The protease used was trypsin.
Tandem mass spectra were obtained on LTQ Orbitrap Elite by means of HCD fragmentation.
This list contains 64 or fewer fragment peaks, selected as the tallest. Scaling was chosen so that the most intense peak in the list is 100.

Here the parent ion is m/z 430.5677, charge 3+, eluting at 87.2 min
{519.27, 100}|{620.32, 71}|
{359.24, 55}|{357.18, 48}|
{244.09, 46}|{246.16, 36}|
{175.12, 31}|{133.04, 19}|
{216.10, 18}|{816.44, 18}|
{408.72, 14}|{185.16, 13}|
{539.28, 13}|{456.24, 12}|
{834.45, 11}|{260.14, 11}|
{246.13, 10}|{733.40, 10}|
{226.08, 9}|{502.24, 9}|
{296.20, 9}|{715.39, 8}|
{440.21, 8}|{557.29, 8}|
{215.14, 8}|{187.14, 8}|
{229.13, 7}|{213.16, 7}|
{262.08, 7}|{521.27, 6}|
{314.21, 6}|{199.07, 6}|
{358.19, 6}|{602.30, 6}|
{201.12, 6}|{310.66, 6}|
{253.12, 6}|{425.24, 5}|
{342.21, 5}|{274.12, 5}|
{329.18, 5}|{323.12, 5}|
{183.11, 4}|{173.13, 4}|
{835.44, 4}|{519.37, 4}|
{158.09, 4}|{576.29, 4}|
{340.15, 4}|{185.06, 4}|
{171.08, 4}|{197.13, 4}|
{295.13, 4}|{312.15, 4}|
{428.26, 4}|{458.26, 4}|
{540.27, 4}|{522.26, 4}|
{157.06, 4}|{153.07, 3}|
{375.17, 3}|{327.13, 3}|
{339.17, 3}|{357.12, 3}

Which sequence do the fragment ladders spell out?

The precursor has m/z 430.5677 and charge 3+, which gives a neutral mass of 1288.681 Da.

y series, C-terminal end first, starting from the mass of water plus a proton (19.018):
y1 175.12: +156.10 = R
y2 246.16: +71.04 = A
y3 359.24: +113.08 = L/I
y4 519.27: +160.03 = C(+57.02)
y5 620.32: +101.05 = T
y6 733.40: +113.08 = L/I
y7 834.45: +101.05 = T
Subtracting the last y ion from MH+: 455.24 = a gap (residues unknown)

The b series is read from the N-terminus and starts from a proton (1.007):
b2 244.09: +243.08 = a gap that fits D + Q, or E + N, or G + W (order open)
b3 357.18: +113.09 = L/I
b4 456.24: +99.06 = V

From these steps alone: <gap 243.08>LVTLTC[+57.0215]LAR. L = Leu or Ile.

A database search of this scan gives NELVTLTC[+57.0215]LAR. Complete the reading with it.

Gap 243.08 -> NE (243.086)
Its calculated mass is 1288.681 Da, and the precursor gives 1288.681.

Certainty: very strong
Matched peaks: 133.04: imm C(cam) | 158.09: y1-NH3 | 173.13: int. VT-CO | 175.12: y1 | 183.11: int. VT-H2O | 185.16: int. LV-CO | 187.14: int. TL-CO | 197.13: int. TL-H2O | 201.12: int. VT | 213.16: int. LV | 215.14: int. TL | 216.10: a2 | 226.08: b2-H2O | 229.13: y2-NH3 | 244.09: b2 | 246.13: int. C[+57.0215]L-CO | 246.16: y2 | 260.14: y4++ | 262.08: int. TC[+57.0215] | 274.12: int. C[+57.0215]L | 296.20: int. LVT-H2O | 310.66: y5++ | 314.21: int. LVT | 329.18: a3 | 339.17: b3-H2O | 340.15: b3-NH3 | 342.21: y3-NH3 | 357.18: b3 | 359.24: y3 | 375.17: int. LTC[+57.0215] | 408.72: y7-H2O++ | 456.24: b4 | 458.26: y8-H2O++ | 502.24: y4-NH3 | 519.27: y4 | 539.28: b5-H2O | 540.27: b5-NH3 | 602.30: y5-H2O | 620.32: y5 | 715.39: y6-H2O | 733.40: y6 | 816.44: y7-H2O | 834.45: y7